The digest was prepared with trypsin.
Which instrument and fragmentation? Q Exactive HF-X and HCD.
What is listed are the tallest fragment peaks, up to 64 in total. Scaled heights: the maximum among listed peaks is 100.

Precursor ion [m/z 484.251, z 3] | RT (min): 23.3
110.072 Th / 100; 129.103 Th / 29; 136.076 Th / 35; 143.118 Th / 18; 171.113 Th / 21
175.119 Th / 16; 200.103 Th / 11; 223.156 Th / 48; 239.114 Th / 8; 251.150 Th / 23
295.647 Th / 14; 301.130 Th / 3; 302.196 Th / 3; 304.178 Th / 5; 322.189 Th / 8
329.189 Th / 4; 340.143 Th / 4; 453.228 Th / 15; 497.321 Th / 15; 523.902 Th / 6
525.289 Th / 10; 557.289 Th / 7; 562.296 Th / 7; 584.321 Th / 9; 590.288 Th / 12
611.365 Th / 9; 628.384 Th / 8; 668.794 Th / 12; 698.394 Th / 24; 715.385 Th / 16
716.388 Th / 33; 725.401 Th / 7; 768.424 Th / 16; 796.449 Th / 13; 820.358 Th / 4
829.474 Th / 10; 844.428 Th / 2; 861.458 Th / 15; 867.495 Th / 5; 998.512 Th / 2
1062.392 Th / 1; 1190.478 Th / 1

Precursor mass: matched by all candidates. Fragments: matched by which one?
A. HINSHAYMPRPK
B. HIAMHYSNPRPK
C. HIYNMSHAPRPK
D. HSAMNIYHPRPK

The answer is B, HIAMHYSNPRPK. Matched fragment ions of the b and y series: 2 for A, 10 for B, 2 for C and 1 for D.

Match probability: 0.99
Ions assigned:
imm(H) 110.072
a2 223.156
imm(Y) 136.076
y1-H2O 129.103
y6 698.394
b2 251.150
b4 453.228
y7 861.458
y4 497.321
b5++ 295.647
b5 590.288
y5 611.365
b3 322.189
a5 562.296
b3-H2O 304.178
AMH internal 340.143
HY internal 301.130
y7-NH3 844.428
y8 998.512